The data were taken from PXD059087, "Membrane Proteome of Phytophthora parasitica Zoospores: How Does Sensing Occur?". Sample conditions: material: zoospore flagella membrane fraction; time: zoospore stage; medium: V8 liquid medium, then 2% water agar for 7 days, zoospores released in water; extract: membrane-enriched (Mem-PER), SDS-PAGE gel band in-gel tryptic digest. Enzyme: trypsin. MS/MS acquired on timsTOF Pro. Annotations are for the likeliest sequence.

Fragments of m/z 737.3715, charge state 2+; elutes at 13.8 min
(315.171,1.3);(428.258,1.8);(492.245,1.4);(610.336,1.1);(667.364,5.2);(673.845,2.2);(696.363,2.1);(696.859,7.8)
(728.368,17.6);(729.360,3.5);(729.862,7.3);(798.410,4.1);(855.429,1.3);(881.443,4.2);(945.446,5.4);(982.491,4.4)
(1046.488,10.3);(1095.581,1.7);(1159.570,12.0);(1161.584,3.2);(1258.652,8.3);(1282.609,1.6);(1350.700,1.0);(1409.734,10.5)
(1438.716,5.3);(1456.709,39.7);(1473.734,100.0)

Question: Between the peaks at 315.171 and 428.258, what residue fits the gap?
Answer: The spacing of 113.087 matches leucine or isoleucine (L/I), whose residue mass is 113.084.

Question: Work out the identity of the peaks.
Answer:
610.336  y5
667.364  y6
798.410  y7
945.446  y8
1046.488  y9
1159.570  y10
1258.652  y11
315.171  b3
428.258  b4
881.443  y8-CH4SO
982.491  y9-CH4SO
1095.581  y10-CH4SO
1282.609  b12-NH3
728.368  prec-H2O++
1473.734  prec

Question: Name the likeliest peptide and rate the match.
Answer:
1) QSVITM[Oxidation]MGQHAVR (high, 98%)